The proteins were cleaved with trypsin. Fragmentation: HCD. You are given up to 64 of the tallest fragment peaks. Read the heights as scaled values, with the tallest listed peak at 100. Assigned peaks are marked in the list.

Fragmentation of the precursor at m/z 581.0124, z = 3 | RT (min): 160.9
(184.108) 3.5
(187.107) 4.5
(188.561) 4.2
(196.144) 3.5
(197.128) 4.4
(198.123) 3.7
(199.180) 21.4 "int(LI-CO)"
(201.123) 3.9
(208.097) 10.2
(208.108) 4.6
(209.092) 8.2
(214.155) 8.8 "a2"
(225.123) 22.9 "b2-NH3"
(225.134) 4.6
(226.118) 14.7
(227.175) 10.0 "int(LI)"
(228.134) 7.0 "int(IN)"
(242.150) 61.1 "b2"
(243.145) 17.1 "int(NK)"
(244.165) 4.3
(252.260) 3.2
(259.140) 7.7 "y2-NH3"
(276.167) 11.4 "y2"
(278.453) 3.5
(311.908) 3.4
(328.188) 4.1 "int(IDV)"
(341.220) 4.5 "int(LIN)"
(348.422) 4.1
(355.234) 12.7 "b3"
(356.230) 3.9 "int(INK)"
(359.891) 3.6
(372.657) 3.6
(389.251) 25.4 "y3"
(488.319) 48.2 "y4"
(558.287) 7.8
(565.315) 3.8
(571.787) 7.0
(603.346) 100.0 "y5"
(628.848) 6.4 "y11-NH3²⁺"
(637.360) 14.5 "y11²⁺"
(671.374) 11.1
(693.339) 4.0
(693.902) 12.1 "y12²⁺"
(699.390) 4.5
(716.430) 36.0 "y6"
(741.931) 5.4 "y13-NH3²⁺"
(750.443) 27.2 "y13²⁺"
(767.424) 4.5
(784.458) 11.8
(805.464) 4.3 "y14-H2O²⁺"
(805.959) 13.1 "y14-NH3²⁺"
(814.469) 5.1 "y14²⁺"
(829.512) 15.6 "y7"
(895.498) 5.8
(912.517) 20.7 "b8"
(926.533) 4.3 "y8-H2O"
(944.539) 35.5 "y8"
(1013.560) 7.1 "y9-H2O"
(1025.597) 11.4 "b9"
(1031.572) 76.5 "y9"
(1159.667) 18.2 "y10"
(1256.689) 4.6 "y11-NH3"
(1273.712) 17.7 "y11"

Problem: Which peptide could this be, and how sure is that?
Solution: LQLINKSDLIDVLTR
ID confidence: firm
Other possibilities: none in contention

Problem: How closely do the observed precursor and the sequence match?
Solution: That is an error of +0.5 ppm, since the calculated m/z is 581.0121.

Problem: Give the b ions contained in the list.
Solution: b2, b3, b8 and b9.

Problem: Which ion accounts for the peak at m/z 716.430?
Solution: Peak m/z 716.430 -> y6: the last 6 residues (IDVLTR), charge 1+.

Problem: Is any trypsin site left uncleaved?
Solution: 1, namely after K6.